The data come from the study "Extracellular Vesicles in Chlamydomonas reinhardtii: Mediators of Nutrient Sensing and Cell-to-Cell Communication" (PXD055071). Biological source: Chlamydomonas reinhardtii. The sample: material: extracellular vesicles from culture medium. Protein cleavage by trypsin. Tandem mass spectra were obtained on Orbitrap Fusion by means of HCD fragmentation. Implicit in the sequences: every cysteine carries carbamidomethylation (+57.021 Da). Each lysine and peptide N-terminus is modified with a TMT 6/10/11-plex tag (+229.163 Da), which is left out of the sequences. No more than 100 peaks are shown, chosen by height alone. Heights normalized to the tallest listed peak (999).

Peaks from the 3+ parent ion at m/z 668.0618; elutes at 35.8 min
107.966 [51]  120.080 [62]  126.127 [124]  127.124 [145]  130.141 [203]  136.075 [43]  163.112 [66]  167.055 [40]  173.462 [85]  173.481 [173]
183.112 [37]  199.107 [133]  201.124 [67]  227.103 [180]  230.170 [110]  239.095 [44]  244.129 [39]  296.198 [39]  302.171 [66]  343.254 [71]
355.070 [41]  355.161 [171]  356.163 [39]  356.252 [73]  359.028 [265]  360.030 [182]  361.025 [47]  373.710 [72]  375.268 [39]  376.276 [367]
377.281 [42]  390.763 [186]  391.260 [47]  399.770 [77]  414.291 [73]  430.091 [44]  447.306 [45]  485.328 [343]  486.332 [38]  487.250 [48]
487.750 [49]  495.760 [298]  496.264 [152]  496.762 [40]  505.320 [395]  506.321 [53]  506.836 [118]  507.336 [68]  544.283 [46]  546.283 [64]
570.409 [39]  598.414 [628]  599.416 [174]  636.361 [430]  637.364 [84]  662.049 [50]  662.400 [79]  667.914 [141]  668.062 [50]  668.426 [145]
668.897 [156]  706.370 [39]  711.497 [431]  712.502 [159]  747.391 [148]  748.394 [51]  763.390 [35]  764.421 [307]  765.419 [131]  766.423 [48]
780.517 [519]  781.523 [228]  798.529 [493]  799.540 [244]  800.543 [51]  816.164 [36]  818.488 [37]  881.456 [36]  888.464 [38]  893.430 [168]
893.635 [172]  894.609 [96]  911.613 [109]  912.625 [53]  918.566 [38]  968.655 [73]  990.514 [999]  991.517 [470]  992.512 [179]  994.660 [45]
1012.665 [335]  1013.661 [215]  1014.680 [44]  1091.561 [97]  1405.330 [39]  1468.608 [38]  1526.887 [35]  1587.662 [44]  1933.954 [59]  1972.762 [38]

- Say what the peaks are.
  y(1) (376.276), y(2) (505.320), y(3) (636.361), y(4) (764.421), y(6) (990.514), y(6)++ (495.760), y(7) (1091.561), y(7)++ (546.283), b(1) (343.254), b(2) (414.291), b(3) (485.328), b(4) (598.414), b(5) (711.497), b(6) (798.529), b(7) (911.613), b(8) (1012.665), y(4)-NH3 (747.391), y(4)-H2O++ (373.710), y(6)-NH3++ (487.250), b(6)-H2O (780.517), b(8)-H2O (994.660), parent+++ (668.062), int LS-H2O (183.112), int TP (199.107), int LS (201.124), int PE (227.103), int SLT (302.171), int PEQ (355.161), tag ion (230.170), reporter ion (126.127), reporter ion (127.124), reporter ion (130.141), int PEQ M+1 (356.163), y(1) M+1 (377.281), b(3) M+1 (486.332), y(6)-NH3++ M+1 (487.750), y(6)++ M+1 (496.264), y(6)++ M+2 (496.762), y(2) M+1 (506.321), b(4) M+1 (599.416), y(3) M+1 (637.364), b(5) M+1 (712.502), y(4)-NH3 M+1 (748.394), y(4) M+1 (765.419), y(4) M+2 (766.423), b(6)-H2O M+1 (781.523), b(6) M+1 (799.540), b(6) M+2 (800.543), y(6) M+1 (991.517), y(6) M+2 (992.512), b(8) M+1 (1013.661)

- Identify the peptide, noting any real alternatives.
  LAAILSLTPEQMEK, probability 99%